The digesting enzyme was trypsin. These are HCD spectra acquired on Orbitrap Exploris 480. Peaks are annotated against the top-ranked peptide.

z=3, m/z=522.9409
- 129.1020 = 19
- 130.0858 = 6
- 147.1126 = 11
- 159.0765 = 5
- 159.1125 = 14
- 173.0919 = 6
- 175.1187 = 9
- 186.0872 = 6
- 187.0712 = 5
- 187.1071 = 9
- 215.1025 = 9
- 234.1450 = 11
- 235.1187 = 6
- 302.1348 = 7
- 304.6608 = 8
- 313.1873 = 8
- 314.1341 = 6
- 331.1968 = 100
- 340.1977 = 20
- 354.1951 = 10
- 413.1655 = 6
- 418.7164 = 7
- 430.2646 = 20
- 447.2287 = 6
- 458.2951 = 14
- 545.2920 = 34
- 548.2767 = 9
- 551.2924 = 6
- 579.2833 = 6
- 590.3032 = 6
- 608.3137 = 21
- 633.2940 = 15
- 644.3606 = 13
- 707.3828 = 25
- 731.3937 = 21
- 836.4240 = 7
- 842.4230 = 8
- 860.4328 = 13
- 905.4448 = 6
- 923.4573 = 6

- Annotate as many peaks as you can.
  y1-H2O at 129.1020, y1-NH3 at 130.0858, y1 at 147.1126, internal-TG at 159.0765, internal-SV-CO at 159.1125, internal-SV at 187.1071, internal-VD at 215.1025, y2 at 234.1450, internal-PH at 235.1187, internal-SVD at 302.1348, b6²⁺ at 304.6608, y3-H2O at 313.1873, y3 at 331.1968, b7²⁺ at 354.1951, b8²⁺ at 418.7164, y4 at 430.2646, y5 at 545.2920, b5 at 551.2924, b6-H2O at 590.3032, b6 at 608.3137, y6 at 644.3606, b7 at 707.3828, y7 at 731.3937, b8 at 836.4240, y8-H2O at 842.4230, y8 at 860.4328, b9-H2O at 905.4448, b9 at 923.4573

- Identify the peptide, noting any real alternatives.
  KPHSTGVESVDVPSK
Assignment confidence: firm